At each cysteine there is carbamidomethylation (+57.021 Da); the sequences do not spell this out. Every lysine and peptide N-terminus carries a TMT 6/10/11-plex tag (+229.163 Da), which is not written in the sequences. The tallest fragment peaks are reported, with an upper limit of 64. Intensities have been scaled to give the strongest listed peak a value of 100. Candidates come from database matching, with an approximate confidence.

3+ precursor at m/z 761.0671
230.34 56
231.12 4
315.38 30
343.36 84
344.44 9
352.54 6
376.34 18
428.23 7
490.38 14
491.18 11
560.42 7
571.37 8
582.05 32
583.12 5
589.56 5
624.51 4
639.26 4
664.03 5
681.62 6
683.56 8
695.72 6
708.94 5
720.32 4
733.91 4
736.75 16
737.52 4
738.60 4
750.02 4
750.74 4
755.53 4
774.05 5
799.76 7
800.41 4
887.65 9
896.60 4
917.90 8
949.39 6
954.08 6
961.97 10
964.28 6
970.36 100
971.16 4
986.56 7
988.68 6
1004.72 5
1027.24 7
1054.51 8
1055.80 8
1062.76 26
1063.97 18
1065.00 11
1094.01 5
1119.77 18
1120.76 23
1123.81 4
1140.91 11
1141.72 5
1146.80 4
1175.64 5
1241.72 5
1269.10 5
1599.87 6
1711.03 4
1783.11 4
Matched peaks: -
Best hit: not identified
Measured neutral mass: 2280.179 Da

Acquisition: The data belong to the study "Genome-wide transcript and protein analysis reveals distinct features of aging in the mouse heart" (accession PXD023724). Origin (species): Mus musculus. Protease used: trypsin. How were the spectra acquired? On Orbitrap Fusion, using CID. Fragments were measured at unit resolution, so match them within 0.5 m/z.